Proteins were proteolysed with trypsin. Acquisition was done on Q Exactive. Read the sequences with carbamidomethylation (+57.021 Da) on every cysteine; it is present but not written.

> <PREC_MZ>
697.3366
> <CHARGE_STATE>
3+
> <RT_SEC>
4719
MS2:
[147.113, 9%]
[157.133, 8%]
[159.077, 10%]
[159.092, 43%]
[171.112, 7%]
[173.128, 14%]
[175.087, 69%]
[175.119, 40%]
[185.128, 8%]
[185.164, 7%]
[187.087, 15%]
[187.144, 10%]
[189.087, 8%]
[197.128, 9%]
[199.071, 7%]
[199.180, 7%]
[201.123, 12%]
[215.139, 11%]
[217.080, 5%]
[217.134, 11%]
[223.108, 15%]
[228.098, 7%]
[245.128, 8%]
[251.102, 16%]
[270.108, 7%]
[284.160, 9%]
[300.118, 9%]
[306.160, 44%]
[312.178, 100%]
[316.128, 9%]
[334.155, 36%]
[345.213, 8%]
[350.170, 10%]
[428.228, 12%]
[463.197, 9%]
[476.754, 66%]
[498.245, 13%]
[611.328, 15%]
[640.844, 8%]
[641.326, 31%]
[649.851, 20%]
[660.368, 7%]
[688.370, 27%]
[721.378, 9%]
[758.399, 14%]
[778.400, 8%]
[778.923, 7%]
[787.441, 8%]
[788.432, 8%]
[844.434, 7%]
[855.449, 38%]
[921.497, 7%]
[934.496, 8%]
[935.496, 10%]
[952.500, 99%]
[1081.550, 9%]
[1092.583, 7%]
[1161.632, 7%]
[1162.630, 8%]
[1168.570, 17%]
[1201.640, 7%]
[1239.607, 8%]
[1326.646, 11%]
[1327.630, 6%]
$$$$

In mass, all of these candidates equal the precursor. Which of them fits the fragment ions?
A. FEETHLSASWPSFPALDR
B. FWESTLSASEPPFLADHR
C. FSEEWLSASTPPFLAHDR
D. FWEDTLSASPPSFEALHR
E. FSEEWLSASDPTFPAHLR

The answer is B.

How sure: near certain, 99%
Peak identities:
- y1 +R, 175.119
- y2 +H, 312.178
- y4 +AD, 498.245
- y5 +L, 611.328
- y6 +F, 758.399
- y7 +P, 855.449
- y7^2, 428.228
- y8 +P, 952.500
- y8^2, 476.754
- y9 +E, 1081.550
- y10 +S, 1168.570
- y11 +A, 1239.607
- y12 +S, 1326.646
- b2 +FW, 334.155
- b3 +E, 463.197
- y8-H2O, 934.496
- a2, 306.160
- internal-LA-CO, 157.133
- internal-SA, 159.077
- internal-LS-CO, 173.128
- internal-LA, 185.128
- internal-TL-CO, 187.144
- internal-ST, 189.087
- internal-TL-H2O, 197.128
- internal-ES-H2O, 199.071
- internal-LS, 201.123
- internal-TL, 215.139
- internal-ES, 217.080
- internal-PF-CO, 217.134
- internal-PF, 245.128
- internal-WE, 316.128
- internal-PPFLAD, 641.326
- Imm-W, 159.092